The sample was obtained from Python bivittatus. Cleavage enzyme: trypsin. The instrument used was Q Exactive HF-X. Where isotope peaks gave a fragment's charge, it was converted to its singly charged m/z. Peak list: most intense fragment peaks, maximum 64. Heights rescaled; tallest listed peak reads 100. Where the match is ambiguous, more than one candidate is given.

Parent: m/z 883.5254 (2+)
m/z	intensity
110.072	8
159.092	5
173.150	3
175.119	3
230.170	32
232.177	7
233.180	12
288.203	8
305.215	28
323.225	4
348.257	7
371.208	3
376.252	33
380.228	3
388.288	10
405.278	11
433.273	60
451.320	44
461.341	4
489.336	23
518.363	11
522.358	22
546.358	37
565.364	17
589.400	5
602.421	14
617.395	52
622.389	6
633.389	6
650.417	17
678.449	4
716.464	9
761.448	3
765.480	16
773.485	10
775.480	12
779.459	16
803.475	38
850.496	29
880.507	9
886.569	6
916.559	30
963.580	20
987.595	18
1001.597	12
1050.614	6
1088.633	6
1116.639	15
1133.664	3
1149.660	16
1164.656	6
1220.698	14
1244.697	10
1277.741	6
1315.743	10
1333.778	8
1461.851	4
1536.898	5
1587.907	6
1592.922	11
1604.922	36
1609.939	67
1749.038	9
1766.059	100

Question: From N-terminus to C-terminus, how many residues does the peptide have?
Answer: Its length is 10 residues.

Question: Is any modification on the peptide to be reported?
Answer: The answer is yes: a TMTpro tag on the N-terminus and a TMTpro tag on K10.

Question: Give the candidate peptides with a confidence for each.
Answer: [+304.2071]-QIAWLAEQAK[+304.2071] (99%)

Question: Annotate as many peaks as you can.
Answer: W immonium = 159.092, intact tag = 305.215, int. IAW = 371.208, a1 = 405.278, b1 = 433.273, y1 = 451.320, a2 = 518.363, y2 = 522.358, b2 = 546.358, a3 = 589.400, b3 = 617.395, y3-NH3 = 633.389, y3 = 650.417, y4-H2O = 761.448, a4 = 775.480, y4 = 779.459, b4 = 803.475, y5 = 850.496, b5 = 916.559, y6 = 963.580, b6 = 987.595, b7 = 1116.639, y7 = 1149.660, y8 = 1220.698, b8 = 1244.697, b9 = 1315.743, y9 = 1333.778, p = 1766.059

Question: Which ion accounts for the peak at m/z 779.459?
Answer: It is y4 at m/z 779.459: the last 4 residues (EQAK), charge 1+.